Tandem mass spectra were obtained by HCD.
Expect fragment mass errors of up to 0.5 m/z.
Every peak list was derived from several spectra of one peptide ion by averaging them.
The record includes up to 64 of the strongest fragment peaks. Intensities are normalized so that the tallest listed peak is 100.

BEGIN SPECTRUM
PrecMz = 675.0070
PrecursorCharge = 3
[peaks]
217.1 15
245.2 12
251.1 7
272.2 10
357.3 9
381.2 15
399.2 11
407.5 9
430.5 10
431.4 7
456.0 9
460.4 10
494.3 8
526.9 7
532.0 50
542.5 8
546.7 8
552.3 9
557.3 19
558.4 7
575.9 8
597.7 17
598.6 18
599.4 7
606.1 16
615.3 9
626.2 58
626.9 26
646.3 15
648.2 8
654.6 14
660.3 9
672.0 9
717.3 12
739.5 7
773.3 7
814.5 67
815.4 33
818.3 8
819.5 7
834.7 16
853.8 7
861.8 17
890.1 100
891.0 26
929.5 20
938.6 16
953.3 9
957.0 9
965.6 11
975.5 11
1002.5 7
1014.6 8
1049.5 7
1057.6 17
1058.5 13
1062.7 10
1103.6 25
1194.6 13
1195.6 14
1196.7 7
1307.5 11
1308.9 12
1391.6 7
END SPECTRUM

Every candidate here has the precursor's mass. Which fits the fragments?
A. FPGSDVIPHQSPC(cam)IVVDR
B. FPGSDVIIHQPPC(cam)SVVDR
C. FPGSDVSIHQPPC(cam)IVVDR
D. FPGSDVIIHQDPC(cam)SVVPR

Choice D, FPGSDVIIHQDPC(cam)SVVPR.

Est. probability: 99%
Annotation: 272.2 is y2+, 557.3 is y5+, 717.3 is y6+, 814.5 is y7+, 929.5 is y8+, 1057.6 is y9+, 1194.6 is y10+, 597.7 is y10++, 654.6 is y11++, 861.8 is y15++, 890.1 is y16++, 938.6 is y17++, 626.2 is y17+++, 245.2 is b2+, 217.1 is a2+, 558.4 is y5+ 13C, 815.4 is y7+ 13C, 1058.5 is y9+ 13C